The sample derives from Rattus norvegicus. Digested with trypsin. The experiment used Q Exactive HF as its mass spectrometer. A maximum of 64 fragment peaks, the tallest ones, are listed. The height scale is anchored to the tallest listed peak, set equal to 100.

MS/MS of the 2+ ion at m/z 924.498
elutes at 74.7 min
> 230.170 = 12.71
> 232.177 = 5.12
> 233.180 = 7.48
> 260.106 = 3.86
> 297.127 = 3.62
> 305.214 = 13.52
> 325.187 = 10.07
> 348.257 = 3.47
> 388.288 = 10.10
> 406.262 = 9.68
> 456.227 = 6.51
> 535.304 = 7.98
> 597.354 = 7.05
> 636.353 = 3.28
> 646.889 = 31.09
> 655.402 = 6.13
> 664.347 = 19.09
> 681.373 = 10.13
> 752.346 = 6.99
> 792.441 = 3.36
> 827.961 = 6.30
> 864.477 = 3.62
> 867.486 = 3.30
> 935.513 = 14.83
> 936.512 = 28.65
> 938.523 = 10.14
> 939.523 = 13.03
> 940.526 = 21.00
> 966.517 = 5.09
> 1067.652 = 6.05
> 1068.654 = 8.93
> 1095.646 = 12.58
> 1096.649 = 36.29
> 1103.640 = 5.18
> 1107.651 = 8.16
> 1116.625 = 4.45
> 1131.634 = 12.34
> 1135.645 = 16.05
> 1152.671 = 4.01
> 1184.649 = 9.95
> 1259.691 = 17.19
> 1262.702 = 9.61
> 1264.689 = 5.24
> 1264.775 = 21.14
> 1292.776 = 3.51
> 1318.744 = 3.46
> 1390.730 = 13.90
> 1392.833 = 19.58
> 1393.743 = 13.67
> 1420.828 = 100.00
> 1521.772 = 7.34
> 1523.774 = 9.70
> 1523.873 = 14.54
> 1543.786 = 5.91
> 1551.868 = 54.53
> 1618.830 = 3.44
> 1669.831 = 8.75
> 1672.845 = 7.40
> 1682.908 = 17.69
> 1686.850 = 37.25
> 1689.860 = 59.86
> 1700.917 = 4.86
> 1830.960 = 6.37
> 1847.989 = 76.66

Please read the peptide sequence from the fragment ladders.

The precursor ion at m/z 924.498 carries charge 2+, so its neutral mass is 1846.981 Da.

From a start of water plus a proton (19.018), the y ions read from the C-terminal end:
y2 297.127: +278.109 = tentatively D + Y, or F + M, order unknown
y ion 752.346: +455.219 = a gap that this step does not resolve
y ion 1184.649: +432.303 = K(+304.21)
Last y -> MH+ (whole peptide): 663.34 = a gap that this step does not resolve

From the N-terminus, the b series, with one proton (1.007) as its origin:
b1 406.262: +405.255 = T with the terminal +304.21
b2 535.304: +129.042 = E
b3 664.347: +129.043 = E
b4 1096.649: +432.302 = K(+304.21)
b6 1292.776: +196.127 = tentatively P + V, order unknown
b7 1420.828: +128.052 = Q
b8 1551.868: +131.040 = M
b9 1682.908: +131.040 = M
Gap between the last b ion and the whole peptide (MH+, less water): 147.07 = F

From these steps alone: [+304.2071]-TEEK[+304.2071][196.127]QMMF.

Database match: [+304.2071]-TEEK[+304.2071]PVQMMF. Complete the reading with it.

PV accounts for the 196.127 gap (calc. 196.121).
Calculated mass 1846.982 Da; observed 1846.981 Da.

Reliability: 99%
Fragment ions: 297.127 = y2; 752.346 = y6; 1184.649 = y7; 406.262 = b1; 535.304 = b2; 664.347 = b3; 1096.649 = b4; 597.354 = b5++; 1292.776 = b6; 646.889 = b6++; 1420.828 = b7; 1551.868 = b8; 1682.908 = b9; 636.353 = a3; 1068.654 = a4; 1264.775 = a6; 1392.833 = a7; 1523.873 = a8; 1847.989 = precursor; 325.187 = PVQ internal; 456.227 = PVQM internal; 305.214 = whole tag